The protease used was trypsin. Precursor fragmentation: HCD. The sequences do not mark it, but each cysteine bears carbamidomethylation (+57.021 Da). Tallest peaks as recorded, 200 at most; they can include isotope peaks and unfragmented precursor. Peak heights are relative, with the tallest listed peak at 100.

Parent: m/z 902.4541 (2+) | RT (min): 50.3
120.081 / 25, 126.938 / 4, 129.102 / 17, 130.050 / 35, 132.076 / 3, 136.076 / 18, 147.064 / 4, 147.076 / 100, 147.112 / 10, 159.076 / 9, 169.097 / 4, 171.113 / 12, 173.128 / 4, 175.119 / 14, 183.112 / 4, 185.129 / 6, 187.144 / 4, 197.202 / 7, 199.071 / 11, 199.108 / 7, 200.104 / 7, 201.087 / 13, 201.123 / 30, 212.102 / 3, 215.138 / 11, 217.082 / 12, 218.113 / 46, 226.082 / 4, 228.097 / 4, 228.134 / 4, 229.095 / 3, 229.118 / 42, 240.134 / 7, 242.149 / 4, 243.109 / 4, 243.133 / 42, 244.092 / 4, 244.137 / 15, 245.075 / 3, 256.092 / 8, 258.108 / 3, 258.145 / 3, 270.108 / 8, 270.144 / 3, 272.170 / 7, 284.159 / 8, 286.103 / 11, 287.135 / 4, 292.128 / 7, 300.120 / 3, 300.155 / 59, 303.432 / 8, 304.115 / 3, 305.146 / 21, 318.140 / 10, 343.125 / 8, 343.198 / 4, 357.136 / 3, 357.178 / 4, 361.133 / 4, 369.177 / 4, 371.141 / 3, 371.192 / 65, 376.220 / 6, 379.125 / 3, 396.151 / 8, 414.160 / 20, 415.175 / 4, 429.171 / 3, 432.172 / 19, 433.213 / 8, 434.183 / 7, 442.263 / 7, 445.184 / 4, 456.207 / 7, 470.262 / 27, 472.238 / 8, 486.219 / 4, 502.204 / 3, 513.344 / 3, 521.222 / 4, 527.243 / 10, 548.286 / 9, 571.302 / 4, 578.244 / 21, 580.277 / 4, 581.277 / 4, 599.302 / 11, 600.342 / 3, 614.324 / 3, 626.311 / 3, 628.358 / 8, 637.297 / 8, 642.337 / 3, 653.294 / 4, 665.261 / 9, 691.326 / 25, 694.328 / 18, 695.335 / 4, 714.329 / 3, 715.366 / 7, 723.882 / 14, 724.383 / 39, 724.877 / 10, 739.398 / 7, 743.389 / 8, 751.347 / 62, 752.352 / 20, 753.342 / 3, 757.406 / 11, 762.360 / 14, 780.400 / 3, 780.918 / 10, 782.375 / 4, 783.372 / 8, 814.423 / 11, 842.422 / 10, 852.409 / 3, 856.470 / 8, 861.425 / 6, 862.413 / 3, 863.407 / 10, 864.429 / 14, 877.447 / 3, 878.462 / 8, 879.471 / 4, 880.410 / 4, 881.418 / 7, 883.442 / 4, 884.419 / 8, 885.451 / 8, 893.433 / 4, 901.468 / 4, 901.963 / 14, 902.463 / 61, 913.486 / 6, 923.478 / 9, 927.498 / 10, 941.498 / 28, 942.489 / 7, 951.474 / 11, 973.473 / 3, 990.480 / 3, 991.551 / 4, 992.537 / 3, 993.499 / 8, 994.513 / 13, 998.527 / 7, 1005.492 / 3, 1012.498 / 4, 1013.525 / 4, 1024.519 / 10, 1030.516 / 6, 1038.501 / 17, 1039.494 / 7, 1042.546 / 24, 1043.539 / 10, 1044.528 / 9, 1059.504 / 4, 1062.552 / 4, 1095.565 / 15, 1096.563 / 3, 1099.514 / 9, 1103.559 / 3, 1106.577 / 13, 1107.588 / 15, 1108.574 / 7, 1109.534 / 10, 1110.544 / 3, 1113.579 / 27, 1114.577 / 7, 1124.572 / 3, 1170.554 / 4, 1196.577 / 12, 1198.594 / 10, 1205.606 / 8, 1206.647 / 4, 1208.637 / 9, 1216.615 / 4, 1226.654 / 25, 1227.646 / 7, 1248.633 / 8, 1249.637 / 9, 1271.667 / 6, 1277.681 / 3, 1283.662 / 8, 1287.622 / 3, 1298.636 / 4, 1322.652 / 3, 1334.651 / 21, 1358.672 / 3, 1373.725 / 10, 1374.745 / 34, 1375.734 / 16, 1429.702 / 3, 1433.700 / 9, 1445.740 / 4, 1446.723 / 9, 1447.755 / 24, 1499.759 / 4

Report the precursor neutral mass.
Using (m/z − 1.00728) × 2, the mass is 1802.894 Da.

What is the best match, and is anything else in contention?
DLAAVEDKVTALGSESAQ [99%]

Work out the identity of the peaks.
y1 at 147.076, b4 at 371.192, b3 at 300.155, y2 at 218.113, b2 at 229.118, y1-NH3 at 130.050, a2 at 201.123, b9 at 941.498, b5 at 470.262, b11 at 1113.579, b12 at 1226.654, y7 at 691.326, b10 at 1042.546, y13 at 1334.651, y6 at 578.244, y3 at 305.146, b11-H2O at 1095.565, y8 at 762.360, y2-NH3 at 201.087, int(AV) at 171.113, int(SE) at 217.082, int(SE-H2O) at 199.071, b6 at 599.302, int(SES-H2O) at 286.103, b10-H2O at 1024.519, y9 at 863.407, b8 at 842.422, y14 at 1433.700, b12-H2O at 1208.637, b9-H2O at 923.478, b11-H2O++ at 548.286, int(SA) at 159.076, int(VEDK) at 472.238, y12 at 1205.606, b13 at 1283.662, b12 isotope at 1227.646, b11 isotope at 1114.577, a5 at 442.263, y4 at 434.183, y2-H2O at 200.104, int(LGS-H2O) at 240.134, int(LA) at 185.129, int(AAV) at 242.149, a4 at 343.198, y5 at 521.222, int(GSES) at 361.133, prec-H2O++ at 893.433, y3-H2O at 287.135, b15 at 1499.759, int(LGS) at 258.145, int(ED) at 245.075, b11-H2O isotope at 1096.563, b7 at 714.329, b13++ at 642.337, int(SES) at 304.115

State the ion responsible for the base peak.
At m/z 147.076: y1, corresponding to the last residue (Q), charge 1+.

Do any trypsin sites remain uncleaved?
Number missed: 1, directly after K8.